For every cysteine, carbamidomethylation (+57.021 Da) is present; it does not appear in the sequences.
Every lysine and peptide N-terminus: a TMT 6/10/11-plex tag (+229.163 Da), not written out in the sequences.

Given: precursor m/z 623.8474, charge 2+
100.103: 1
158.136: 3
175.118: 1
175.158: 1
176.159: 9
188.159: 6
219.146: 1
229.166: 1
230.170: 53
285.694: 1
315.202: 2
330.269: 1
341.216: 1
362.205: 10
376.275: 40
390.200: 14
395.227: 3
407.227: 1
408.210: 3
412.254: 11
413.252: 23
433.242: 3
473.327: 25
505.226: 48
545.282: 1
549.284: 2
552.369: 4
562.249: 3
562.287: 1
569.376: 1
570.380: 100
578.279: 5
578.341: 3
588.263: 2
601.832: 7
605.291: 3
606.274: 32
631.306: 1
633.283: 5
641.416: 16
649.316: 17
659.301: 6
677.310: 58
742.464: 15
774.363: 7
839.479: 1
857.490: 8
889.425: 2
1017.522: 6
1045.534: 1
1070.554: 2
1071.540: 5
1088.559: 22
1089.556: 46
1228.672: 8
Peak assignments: 376.275 y1, 473.327 y2, 570.380 y3, 641.416 y4, 742.464 y5, 857.490 y6, 390.200 b1, 505.226 b2, 606.274 b3, 677.310 b4, 774.363 b5, 552.369 y3-H2O, 839.479 y6-H2O, 588.263 b3-H2O, 659.301 b4-H2O, 362.205 a1, 578.279 a3, 649.316 a4, 230.170 tag ion
Possible sequences: {"CDTAPPK": 0.99}
Formula: C48[13C]8H93N11[15N]2O16S
Intensity explained: 70%
Measured neutral mass: 1245.680 Da

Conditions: This sample is of Nematostella vectensis origin. Sample conditions: material: decellularized mesoglea (extracellular matrix). The protein sample was treated with trypsin for digestion. Data were collected on Q Exactive.